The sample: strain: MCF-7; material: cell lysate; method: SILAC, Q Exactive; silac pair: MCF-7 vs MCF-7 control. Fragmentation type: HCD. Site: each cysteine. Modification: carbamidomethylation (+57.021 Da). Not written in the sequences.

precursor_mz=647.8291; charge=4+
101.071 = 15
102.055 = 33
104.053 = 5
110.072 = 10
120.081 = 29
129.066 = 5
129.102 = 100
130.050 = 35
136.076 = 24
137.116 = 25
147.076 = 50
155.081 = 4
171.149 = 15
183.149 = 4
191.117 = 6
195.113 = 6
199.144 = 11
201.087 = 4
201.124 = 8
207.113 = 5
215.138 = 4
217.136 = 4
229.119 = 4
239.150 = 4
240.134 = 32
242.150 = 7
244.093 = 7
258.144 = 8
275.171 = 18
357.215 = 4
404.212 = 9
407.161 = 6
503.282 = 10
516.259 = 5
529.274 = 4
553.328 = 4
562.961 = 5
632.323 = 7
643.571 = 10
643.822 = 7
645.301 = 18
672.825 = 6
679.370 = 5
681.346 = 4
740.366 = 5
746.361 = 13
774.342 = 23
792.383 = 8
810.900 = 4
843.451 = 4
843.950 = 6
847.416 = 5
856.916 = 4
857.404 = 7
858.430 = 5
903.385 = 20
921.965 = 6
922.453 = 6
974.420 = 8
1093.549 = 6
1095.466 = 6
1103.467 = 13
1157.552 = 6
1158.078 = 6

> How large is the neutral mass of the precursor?
M = (m/z − 1.00728) × 4 = 2587.287 Da.

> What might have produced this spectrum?
- VREMEEEAEKLKELQNEVEKQ (prob. 0.99)

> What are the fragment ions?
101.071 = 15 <Q immonium>
102.055 = 33 <E immonium>
104.053 = 5 <M immonium>
110.072 = 10 <n/a>
120.081 = 29 <b2-NH3^2>
129.066 = 5 <y1-H2O>
129.102 = 100 <n/a>
130.050 = 35 <y1-NH3>
136.076 = 24 <n/a>
137.116 = 25 <n/a>
147.076 = 50 <y1>
155.081 = 4 <n/a>
171.149 = 15 <n/a>
183.149 = 4 <n/a>
191.117 = 6 <n/a>
195.113 = 6 <n/a>
199.144 = 11 <n/a>
201.087 = 4 <int(EA)>
201.124 = 8 <int(EV-CO)>
207.113 = 5 <n/a>
215.138 = 4 <n/a>
217.136 = 4 <n/a>
229.119 = 4 <int(EV)>
239.150 = 4 <b2-NH3>
240.134 = 32 <n/a>
242.150 = 7 <int(LQ)>
244.093 = 7 <int(NE)>
258.144 = 8 <y2-NH3>
275.171 = 18 <y2>
357.215 = 4 <int(VEK)>
404.212 = 9 <y3>
407.161 = 6 <n/a>
503.282 = 10 <y4>
516.259 = 5 <b4>
529.274 = 4 <n/a>
553.328 = 4 <n/a>
562.961 = 5 <n/a>
632.323 = 7 <y5>
643.571 = 10 <prec-NH3^4>
643.822 = 7 <prec-NH3^4 M+1>
645.301 = 18 <b5>
672.825 = 6 <b11^2>
679.370 = 5 <y11^2>
681.346 = 4 <n/a>
740.366 = 5 <n/a>
746.361 = 13 <y6>
774.342 = 23 <b6>
792.383 = 8 <b13-H2O^2>
810.900 = 4 <n/a>
843.451 = 4 <y14^2>
843.950 = 6 <y14^2 M+1>
847.416 = 5 <n/a>
856.916 = 4 <n/a>
857.404 = 7 <y7-NH3>
858.430 = 5 <n/a>
903.385 = 20 <b7>
921.965 = 6 <b15^2>
922.453 = 6 <n/a>
974.420 = 8 <b8>
1093.549 = 6 <n/a>
1095.466 = 6 <n/a>
1103.467 = 13 <b9>
1157.552 = 6 <b19^2>
1158.078 = 6 <n/a>

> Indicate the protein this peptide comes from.
Polyadenylate-binding protein 2 (PABPN1, Q86U42), residues 126 to 146.